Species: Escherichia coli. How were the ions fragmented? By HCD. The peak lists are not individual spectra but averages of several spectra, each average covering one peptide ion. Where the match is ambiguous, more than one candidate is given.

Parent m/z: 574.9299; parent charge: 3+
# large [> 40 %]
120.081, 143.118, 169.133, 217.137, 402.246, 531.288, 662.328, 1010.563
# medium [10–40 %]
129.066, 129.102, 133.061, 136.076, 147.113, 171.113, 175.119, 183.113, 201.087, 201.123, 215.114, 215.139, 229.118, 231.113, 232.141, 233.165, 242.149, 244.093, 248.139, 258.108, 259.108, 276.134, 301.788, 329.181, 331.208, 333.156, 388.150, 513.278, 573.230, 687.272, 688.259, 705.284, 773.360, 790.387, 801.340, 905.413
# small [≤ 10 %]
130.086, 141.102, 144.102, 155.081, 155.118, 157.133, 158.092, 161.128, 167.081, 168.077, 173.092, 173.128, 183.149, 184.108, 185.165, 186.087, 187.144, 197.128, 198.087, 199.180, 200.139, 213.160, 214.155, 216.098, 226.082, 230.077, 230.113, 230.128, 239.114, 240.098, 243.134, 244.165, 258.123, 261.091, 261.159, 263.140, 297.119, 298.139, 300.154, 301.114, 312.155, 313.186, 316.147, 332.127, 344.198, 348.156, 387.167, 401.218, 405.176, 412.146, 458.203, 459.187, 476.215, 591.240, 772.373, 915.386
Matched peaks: 175.12: y1 +R, 232.14: y2 +G, 331.21: y3 +V, 402.25: y4 +A, 531.29: y5 +E, 662.33: y6 +M, 790.39: y7 +Q, 905.41: y8 +D, 276.13: b2 +QF, 405.18: b3 +E, 476.22: b4 +A, 591.24: b5 +D, 705.28: b6 +N, 158.09: y1-NH3, 215.11: y2-NH3, 513.28: y5-H2O, 772.37: y7-H2O, 773.36: y7-NH3, 258.12: b2-H2O, 259.11: b2-NH3, 387.17: b3-H2O, 388.15: b3-NH3, 458.20: b4-H2O, 459.19: b4-NH3, 573.23: b5-H2O, 687.27: b6-H2O, 688.26: b6-NH3, 801.34: b7-NH3, 915.39: b8-H2O, 248.14: a2, 143.12: internal-AV-CO, 171.11: internal-AV, 173.09: internal-EA-CO, 201.09: internal-EA, 201.12: internal-ID-CO, 216.10: internal-DQ-CO, 229.12: internal-ID, 230.08: internal-DN, 244.09: internal-DQ, 261.09: internal-ME, 300.15: internal-EAV, 301.11: internal-ADN, 332.13: internal-MEA, 348.16: internal-FEA, 120.08: Imm-F
Sequence: QFEADNIDQMEAVGR 99%
PTMs: none
Chemical formula: C71H111N21O27S
Protein match: Stress response kinase A (srkA, P0C0K3)
Order not fixed by the main ion series: Q1-F2